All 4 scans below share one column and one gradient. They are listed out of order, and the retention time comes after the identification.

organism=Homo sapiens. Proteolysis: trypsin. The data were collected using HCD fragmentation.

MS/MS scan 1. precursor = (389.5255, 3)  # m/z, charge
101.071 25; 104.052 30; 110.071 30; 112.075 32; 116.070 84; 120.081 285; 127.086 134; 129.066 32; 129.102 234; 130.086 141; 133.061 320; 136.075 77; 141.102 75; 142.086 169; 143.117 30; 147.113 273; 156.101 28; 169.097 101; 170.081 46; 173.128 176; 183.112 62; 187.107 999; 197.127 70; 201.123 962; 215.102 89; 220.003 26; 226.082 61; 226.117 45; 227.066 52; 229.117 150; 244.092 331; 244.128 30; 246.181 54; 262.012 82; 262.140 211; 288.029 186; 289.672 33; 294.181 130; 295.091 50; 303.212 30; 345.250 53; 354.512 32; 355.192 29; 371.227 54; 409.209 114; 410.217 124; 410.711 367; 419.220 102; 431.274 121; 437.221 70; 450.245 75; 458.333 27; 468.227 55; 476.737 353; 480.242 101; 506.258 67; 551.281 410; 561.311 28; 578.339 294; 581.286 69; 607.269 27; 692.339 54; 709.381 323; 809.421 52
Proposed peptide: DVDQMFQRK
Match confidence: 99%
Fragment matches: immonium Q 101.07, immonium M 104.05, immonium F 120.08, y1-18 129.10, y1-17 130.09, y1 147.11, a2 187.11, b2 215.10, y4^2 289.67, y2 303.21, y5^2 355.19, y6-17^2 410.71, y6^2 419.22, y3 431.27, y7-17^2 468.23, y7^2 476.74, y4-17 561.31, y4 578.34, y5 709.38
RT (min): 75.9

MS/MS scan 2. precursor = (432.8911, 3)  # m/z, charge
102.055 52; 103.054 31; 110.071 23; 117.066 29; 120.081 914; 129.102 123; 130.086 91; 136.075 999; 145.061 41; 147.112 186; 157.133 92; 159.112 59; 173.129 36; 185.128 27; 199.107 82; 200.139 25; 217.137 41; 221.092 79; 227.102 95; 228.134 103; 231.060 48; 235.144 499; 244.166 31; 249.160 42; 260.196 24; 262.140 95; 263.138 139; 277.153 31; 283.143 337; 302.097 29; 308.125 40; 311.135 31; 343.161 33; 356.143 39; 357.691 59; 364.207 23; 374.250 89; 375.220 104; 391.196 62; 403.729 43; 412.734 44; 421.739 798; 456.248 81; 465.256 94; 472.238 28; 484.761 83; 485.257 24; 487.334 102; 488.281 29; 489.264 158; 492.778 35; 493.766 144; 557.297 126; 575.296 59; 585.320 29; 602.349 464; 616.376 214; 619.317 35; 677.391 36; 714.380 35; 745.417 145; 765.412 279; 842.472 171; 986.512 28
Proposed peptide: FYGSPEELARK
Match confidence: 99%
Fragment matches: immonium E 102.06, GS-28 internal 117.07, immonium F 120.08, y1-18 129.10, y1-17 130.09, immonium Y 136.08, GS internal 145.06, y1 147.11, LA-28 internal 157.13, LA internal 185.13, PE-28 internal 199.11, YG internal 221.09, PE internal 227.10, a2 283.14, YGS internal 308.13, b2 311.14, PEE internal 356.14, y6-18^2 364.21, y3 374.25, y7-18^2 412.73, y7^2 421.74, y8-18^2 456.25, y8^2 465.26, y9-18^2 484.76, y9-17^2 485.26, y4 487.33, y9^2 493.77, y10^2 575.30, y5 616.38, y6 745.42, y7 842.47
RT (min): 80.2

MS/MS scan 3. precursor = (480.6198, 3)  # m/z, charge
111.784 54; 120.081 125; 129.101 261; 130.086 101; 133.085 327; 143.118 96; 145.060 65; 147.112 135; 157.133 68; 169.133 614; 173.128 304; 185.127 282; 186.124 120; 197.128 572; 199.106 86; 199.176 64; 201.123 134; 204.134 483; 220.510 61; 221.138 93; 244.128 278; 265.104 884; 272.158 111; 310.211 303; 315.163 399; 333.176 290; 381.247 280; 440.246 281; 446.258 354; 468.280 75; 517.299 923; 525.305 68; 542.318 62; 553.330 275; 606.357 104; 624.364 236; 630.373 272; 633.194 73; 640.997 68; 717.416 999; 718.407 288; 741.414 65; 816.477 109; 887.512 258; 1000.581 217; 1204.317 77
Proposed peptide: SGVPVLAVSLALEGK
Match confidence: 99%
Fragment matches: y1-18 129.10, y1-17 130.09, b2 145.06, y1 147.11, LA-28 internal 157.13, VP-28 internal 169.13, SL-28 internal 173.13, LA internal 185.13, y2-18 186.12, VP internal 197.13, SL internal 201.12, y2 204.13, b3 244.13, SLA internal 272.16, PVL internal 310.21, y3-18 315.16, y3 333.18, PVLA internal 381.25, b5 440.25, y4 446.26, y5 517.30, b6 553.33, b7-18 606.36, b7 624.36, y6 630.37, y7 717.42, y8 816.48, y9 887.51, y10 1000.58
RT (min): 203.4

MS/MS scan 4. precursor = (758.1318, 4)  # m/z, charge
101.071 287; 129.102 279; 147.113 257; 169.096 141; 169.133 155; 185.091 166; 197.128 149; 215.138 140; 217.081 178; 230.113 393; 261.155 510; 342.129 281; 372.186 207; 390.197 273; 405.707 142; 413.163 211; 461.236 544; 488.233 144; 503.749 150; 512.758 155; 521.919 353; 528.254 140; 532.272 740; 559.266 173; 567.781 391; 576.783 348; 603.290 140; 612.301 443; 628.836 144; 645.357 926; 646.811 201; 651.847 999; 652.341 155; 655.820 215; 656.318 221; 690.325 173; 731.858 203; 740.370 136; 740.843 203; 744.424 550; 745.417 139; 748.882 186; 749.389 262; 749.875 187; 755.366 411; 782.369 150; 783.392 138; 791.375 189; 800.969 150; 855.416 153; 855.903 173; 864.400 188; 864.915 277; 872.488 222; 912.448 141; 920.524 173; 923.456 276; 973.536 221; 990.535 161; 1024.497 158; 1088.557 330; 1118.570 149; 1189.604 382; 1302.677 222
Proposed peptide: TPEAREAPATQASSTTQLTDTQVLAAENK
Match confidence: 99%
Fragment matches: immonium Q 101.07, y1-18 129.10, y1 147.11, AP internal 169.10, LT-18 internal 197.13, LT internal 215.14, TD internal 217.08, TQ internal 230.11, y2 261.16, y3-18 372.19, y3 390.20, y4 461.24, b10-18^2 503.75, b10^2 512.76, y5 532.27, b11-18^2 567.78, b11^2 576.78, b12-18^2 603.29, b12^2 612.30, y6 645.36, b13-18^2 646.81, y12^2 651.85, b13^2 655.82, b13^2 M+1 656.32, b14-18^2 690.33, y7 744.42, b7 755.37, b16-18^2 791.38, b17-18^2 855.42, b17-17^2 855.90, y8 872.49, b18-17^2 912.45, b9 923.46, y9 973.54, b10 1024.50, y10 1088.56, y11 1189.60, y12 1302.68
RT (min): 105.9